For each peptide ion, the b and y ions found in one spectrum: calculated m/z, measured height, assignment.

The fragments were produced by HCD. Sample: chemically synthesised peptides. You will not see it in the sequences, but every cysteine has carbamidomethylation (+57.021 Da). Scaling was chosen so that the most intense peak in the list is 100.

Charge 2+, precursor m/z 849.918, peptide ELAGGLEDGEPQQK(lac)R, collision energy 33
• x=175.119 y=12 = y1
• x=243.134 y=19 = b2
• x=314.171 y=2 = b3
• x=371.193 y=1 = b4
• x=375.235 y=8 = y2
• x=428.214 y=11 = b5
• x=503.294 y=8 = y3
• x=541.298 y=3 = b6
• x=631.352 y=3 = y4
• x=670.341 y=1 = b7
• x=728.405 y=100 = y5
• x=728.855 y=1 = y13 2+
• x=842.389 y=1 = b9
• x=857.448 y=7 = y6
• x=914.469 y=45 = y7
• x=1029.496 y=42 = y8
• x=1158.539 y=45 = y9
• x=1271.623 y=10 = y10
• x=1328.644 y=13 = y11
• x=1385.666 y=22 = y12
• x=1456.703 y=13 = y13

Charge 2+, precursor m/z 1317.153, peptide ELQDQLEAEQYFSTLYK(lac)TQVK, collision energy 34
• x=147.113 y=44 = y1
• x=243.134 y=55 = b2
• x=246.181 y=34 = y2
• x=371.193 y=47 = b3
• x=475.287 y=100 = y4
• x=486.219 y=38 = b4
• x=675.404 y=80 = y5
• x=838.467 y=58 = y6
• x=1286.699 y=35 = y10

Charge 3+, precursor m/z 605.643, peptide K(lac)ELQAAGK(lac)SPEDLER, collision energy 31
• x=175.119 y=57 = y1
• x=304.162 y=6 = y2
• x=330.166 y=97 = b2
• x=379.688 y=44 = y6 2+
• x=417.246 y=15 = y3
• x=423.204 y=10 = y7 2+
• x=443.250 y=6 = b3
• x=485.764 y=1 = b8 2+
• x=523.262 y=3 = y8 2+
• x=532.273 y=22 = y4
• x=571.309 y=17 = b4
• x=577.806 y=2 = b10 2+
• x=642.346 y=28 = b5
• x=661.315 y=18 = y5
• x=686.839 y=4 = y12 2+
• x=713.383 y=15 = b6
• x=756.383 y=5 = b13 2+
• x=758.368 y=100 = y6
• x=770.404 y=15 = b7
• x=845.400 y=72 = y7
• x=970.520 y=8 = b8
• x=1045.516 y=4 = y8
• x=1057.552 y=5 = b9
• x=1102.537 y=9 = y9

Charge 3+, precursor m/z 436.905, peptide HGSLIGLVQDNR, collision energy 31
• x=175.119 y=100 = y1
• x=195.088 y=16 = b2
• x=266.627 y=4 = y4 2+
• x=282.120 y=4 = b3
• x=283.158 y=22 = b6 2+
• x=289.162 y=38 = y2
• x=372.704 y=2 = y6 2+
• x=395.204 y=13 = b4
• x=401.214 y=4 = y7 2+
• x=404.189 y=23 = y3
• x=532.247 y=68 = y4
• x=565.309 y=52 = b6
• x=631.316 y=24 = y5
• x=678.393 y=42 = b7
• x=744.400 y=2 = y6
• x=777.462 y=3 = b8
• x=801.421 y=10 = y7

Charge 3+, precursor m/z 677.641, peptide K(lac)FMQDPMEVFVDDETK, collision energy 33
• x=147.113 y=10 = y1
• x=248.160 y=27 = y2
• x=304.149 y=2 = b4 2+
• x=348.192 y=29 = b2
• x=361.663 y=6 = b5 2+
• x=377.203 y=10 = y3
• x=410.189 y=27 = b6 2+
• x=427.201 y=1 = y7 2+
• x=479.232 y=22 = b3
• x=492.230 y=24 = y4
• x=540.230 y=3 = b8 2+
• x=607.257 y=53 = y5
• x=655.303 y=1 = y11 2+
• x=706.325 y=68 = y6
• x=722.318 y=87 = b5
• x=819.371 y=19 = b6
• x=853.394 y=100 = y7
• x=950.411 y=25 = b7
• x=952.462 y=40 = y8
• x=1079.454 y=29 = b8
• x=1081.505 y=26 = y9
• x=1178.522 y=7 = b9
• x=1212.545 y=4 = y10

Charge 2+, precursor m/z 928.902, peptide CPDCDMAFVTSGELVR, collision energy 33
• x=175.119 y=100 = y1
• x=373.118 y=14 = b3
• x=660.367 y=6 = y6
• x=761.415 y=14 = y7
• x=860.484 y=15 = y8
• x=1007.552 y=17 = y9
• x=1078.589 y=11 = y10
• x=1324.657 y=10 = y12

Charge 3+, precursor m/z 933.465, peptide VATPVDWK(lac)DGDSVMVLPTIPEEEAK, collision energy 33
• x=147.113 y=10 = y1
• x=171.113 y=15 = b2
• x=218.150 y=5 = y2
• x=272.160 y=11 = b3
• x=347.193 y=3 = y3
• x=468.282 y=10 = b5
• x=476.235 y=7 = y4
• x=507.261 y=9 = y9 2+
• x=563.803 y=2 = y10 2+
• x=583.309 y=5 = b6
• x=605.278 y=2 = y5
• x=672.309 y=3 = b12 2+
• x=702.330 y=94 = y6
• x=769.388 y=11 = b7
• x=815.415 y=11 = y7
• x=916.462 y=10 = y8
• x=969.504 y=6 = b8
• x=1013.515 y=100 = y9
• x=1015.504 y=33 = y18 2+
• x=1084.531 y=4 = b9
• x=1126.599 y=15 = y10
• x=1225.667 y=11 = y11
• x=1256.579 y=6 = b11
• x=1343.611 y=10 = b12
• x=1356.708 y=5 = y12
• x=1442.680 y=6 = b13